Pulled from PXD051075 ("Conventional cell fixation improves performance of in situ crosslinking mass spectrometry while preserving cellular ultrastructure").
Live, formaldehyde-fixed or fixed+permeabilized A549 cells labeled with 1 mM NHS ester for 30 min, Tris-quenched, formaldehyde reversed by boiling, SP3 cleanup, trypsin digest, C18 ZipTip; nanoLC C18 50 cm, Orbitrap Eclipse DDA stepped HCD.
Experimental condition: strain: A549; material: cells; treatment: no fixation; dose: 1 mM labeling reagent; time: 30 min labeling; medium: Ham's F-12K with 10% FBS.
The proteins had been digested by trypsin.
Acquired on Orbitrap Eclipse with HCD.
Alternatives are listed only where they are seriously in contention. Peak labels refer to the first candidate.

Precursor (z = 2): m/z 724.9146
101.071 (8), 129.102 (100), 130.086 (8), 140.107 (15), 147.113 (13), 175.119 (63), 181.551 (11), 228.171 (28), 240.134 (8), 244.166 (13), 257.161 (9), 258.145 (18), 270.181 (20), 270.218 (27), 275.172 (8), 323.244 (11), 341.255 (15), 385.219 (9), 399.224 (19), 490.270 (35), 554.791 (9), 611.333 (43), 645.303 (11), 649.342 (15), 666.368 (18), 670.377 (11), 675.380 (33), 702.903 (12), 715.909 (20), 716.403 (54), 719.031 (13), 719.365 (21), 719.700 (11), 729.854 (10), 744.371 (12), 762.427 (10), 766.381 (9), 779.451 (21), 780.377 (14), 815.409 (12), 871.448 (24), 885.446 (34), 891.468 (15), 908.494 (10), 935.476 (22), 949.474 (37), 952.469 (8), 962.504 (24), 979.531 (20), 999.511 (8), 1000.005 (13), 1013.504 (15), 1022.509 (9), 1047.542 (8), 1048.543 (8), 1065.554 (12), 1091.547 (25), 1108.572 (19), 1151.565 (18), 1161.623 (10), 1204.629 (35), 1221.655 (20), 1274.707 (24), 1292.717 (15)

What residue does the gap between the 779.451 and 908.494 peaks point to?
gap=129.043; residue=glutamate (E); residue mass=129.043

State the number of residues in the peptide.
Residue count: 12.

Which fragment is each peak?
175.119: y1+
716.403: prec-NH3++
611.333: y10++
1204.629: y10-NH3+
490.270: y8++
675.380: y11++
228.171: b2+
1091.547: y9-NH3+
1274.707: b11+
962.504: y8-NH3+
779.451: y6+
715.909: prec-H2O++
1221.655: y10+
979.531: y8+
1108.572: y9+
666.368: y5+
891.468: y7-NH3+
341.255: b3+
649.342: y5-NH3+
323.244: b3-H2O+
670.377: b6+
908.494: y7+
762.427: y6-NH3+
554.791: y9++

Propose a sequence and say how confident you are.
VKLEAEIATYRR [99%]
Another precursor seems to contribute: IRDEMVATEQERTPLQQK (3+), giving y1+ 147.113, y2+ 275.172, b3+ 385.219, b5+ 645.303, b6+ 744.371, b7+ 815.409